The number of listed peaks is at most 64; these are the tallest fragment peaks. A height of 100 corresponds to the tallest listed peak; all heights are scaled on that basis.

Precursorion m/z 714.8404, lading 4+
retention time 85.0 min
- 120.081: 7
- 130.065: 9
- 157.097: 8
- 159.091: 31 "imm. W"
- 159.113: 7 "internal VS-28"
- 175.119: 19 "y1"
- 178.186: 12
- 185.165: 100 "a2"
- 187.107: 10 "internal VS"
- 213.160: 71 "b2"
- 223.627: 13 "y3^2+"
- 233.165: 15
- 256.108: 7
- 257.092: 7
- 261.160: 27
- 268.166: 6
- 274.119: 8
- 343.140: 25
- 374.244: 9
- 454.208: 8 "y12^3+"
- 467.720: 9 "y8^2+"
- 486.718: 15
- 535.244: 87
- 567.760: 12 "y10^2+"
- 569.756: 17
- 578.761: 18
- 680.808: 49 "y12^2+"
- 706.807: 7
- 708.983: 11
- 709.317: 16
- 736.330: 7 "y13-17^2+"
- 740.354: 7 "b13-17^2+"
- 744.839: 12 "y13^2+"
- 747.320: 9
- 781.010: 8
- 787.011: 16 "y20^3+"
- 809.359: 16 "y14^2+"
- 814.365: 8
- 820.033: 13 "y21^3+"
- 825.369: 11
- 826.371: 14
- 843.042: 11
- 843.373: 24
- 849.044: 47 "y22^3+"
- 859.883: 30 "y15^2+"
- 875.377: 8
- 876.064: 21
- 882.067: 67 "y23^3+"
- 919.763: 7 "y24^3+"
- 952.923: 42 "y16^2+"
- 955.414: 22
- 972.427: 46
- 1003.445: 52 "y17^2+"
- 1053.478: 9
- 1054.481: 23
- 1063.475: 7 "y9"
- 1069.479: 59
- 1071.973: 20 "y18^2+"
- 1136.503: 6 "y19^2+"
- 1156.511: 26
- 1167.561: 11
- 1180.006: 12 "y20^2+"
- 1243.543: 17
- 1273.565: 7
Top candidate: VLVSVSEHTWTEQPEAESSQADRDR
Probability correct: 0.99
Could also be: nothing close
Chemical formula: C119H186N36O46 | Share of listed intensity explained: 52% | Backbone bonds with an ion: 18 of 24 | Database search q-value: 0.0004 | Source protein: Ankyrin-1 (ANK1, P16157) | Location: 1753-1777 | Species: Homo sapiens | Precursor neutral mass: 2855.332 Da | Order not fixed by the main ion series: P14-E15, S18-D22, R23-D24

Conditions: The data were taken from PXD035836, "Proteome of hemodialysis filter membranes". Sample source (organism): Homo sapiens. Sample details: material: hemodialysis membrane eluate; clinical group: end stage renal disease; treatment: hemodialysis; extract: chaotropic buffer elution; method: Orbitrap Fusion Lumos. The sample was digested using trypsin. MS/MS fragmentation: HCD.